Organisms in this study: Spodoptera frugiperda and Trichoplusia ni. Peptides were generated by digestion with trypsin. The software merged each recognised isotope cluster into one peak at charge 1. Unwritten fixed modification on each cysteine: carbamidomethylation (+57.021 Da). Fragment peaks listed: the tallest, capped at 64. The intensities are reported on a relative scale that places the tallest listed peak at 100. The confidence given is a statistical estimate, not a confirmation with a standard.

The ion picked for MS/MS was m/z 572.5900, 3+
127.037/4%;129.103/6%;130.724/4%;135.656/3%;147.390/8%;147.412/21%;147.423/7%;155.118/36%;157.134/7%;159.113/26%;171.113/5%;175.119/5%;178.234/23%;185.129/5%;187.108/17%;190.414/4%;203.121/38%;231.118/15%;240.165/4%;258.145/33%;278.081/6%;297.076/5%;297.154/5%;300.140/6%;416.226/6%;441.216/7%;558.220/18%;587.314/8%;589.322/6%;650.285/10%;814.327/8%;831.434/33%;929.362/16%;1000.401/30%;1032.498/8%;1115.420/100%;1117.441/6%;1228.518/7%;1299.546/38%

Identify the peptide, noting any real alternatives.
VMSVAIDADEDEHQ[Deamidated]R (95%)

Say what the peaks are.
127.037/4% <unknown>;129.103/6% <unknown>;130.724/4% <unknown>;135.656/3% <unknown>;147.390/8% <unknown>;147.412/21% <unknown>;147.423/7% <unknown>;155.118/36% <unknown>;157.134/7% <internal AI-CO>;159.113/26% <internal SV-CO>;171.113/5% <internal VA>;175.119/5% <y1>;178.234/23% <unknown>;185.129/5% <internal AI>;187.108/17% <internal SV>;190.414/4% <unknown>;203.121/38% <a2>;231.118/15% <b2>;240.165/4% <unknown>;258.145/33% <internal SVA>;278.081/6% <unknown>;297.076/5% <unknown>;297.154/5% <unknown>;300.140/6% <b3-H2O>;416.226/6% <unknown>;441.216/7% <y3>;558.220/18% <y9^2>;587.314/8% <unknown>;589.322/6% <unknown>;650.285/10% <y11^2>;814.327/8% <y6>;831.434/33% <unknown>;929.362/16% <y7>;1000.401/30% <y8>;1032.498/8% <unknown>;1115.420/100% <y9>;1117.441/6% <unknown>;1228.518/7% <y10>;1299.546/38% <y11>

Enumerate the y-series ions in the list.
y1, y3, y6, y7, y8, y9, y10 and y11.

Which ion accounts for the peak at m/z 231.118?
m/z 231.118 is due to b2, that is, the first 2 residues (VM), charge 1+.

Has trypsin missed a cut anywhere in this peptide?
Missed cleavages: none.